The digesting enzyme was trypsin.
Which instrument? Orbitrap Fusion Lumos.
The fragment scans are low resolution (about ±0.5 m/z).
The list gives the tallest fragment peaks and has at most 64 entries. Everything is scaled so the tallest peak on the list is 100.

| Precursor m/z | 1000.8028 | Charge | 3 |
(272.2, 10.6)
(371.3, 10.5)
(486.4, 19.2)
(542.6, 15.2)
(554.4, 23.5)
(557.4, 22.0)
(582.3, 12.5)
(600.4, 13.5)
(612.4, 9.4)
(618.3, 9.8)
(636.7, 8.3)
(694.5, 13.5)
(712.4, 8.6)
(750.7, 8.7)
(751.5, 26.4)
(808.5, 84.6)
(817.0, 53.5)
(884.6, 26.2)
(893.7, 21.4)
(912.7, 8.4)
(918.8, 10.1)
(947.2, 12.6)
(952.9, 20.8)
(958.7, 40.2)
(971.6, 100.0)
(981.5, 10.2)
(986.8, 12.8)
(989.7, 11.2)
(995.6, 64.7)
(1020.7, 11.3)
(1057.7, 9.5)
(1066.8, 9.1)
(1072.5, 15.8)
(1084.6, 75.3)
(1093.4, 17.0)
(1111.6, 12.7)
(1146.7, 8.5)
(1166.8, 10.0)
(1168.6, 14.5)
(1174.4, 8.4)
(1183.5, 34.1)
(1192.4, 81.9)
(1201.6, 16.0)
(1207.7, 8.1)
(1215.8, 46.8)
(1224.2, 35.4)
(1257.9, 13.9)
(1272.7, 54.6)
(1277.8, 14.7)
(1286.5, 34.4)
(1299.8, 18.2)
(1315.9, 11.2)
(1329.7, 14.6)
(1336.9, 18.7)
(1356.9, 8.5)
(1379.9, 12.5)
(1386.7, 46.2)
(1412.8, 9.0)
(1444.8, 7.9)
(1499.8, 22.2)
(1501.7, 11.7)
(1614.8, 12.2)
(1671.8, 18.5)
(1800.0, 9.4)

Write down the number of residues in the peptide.
The peptide has 29 residues.

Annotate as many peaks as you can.
- y2, 272.2
- y3, 371.3
- y9^2+, 486.4
- y5, 557.4
- b7-H2O, 600.4
- b7, 618.3
- y6, 694.5
- y14^2+, 750.7
- y7 or b15^2+, 751.5
- y8, 808.5
- b18-H2O^2+, 884.6
- b18^2+, 893.7
- y27^3+, 952.9
- b19^2+, 958.7
- y9, 971.6
- b11, 1072.5
- y10, 1084.6
- y20^2+, 1093.4
- y22^2+, 1192.4
- b12, 1201.6
- y11, 1215.8
- y23^2+, 1257.9
- y12, 1272.7
- y24^2+, 1286.5
- b26^2+, 1315.9
- b13, 1329.7
- y25^2+, 1336.9
- y13 or b14, 1386.7
- y14, 1499.8
- b15, 1501.7
- y15 or b16, 1614.8
- y16, 1671.8
- y17, 1800.0

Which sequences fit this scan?
SGPSTGMPTKQEQGDLNGMLYGGHGEVPR
ID confidence: 0.99